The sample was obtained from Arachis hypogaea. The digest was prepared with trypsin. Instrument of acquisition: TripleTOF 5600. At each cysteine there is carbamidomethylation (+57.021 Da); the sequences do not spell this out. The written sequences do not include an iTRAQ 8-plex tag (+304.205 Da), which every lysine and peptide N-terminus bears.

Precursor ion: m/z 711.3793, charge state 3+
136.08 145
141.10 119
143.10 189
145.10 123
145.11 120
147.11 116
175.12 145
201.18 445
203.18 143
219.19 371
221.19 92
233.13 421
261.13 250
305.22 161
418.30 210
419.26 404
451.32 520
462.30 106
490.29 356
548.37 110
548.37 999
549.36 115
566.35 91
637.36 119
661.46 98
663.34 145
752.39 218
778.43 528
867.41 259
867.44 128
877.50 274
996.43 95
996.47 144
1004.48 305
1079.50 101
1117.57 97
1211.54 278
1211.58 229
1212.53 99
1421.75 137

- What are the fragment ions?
  548.37 (y2), 451.32 (y1), 419.26 (b1), 490.29 (b2), 1211.54 (b8), 867.41 (b5), 752.39 (b4), 136.08 (Y immonium), 996.47 (b6), 637.36 (b3), 462.30 (a2), 1079.50 (b7-H2O), 661.46 (y3)

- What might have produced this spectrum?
  NAFDDETNPYLPK (near certain, 99%)

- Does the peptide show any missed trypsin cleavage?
  None were missed.

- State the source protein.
  Asparagine synthetase [glutamine-hydrolyzing] (Ahy_B09g098235, A0A444XRE2), residues 431 to 443 (not unique: other genes encoding it, 2).

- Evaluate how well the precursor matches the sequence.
  That is an error of +5.3 ppm, since the calculated m/z is 711.3755.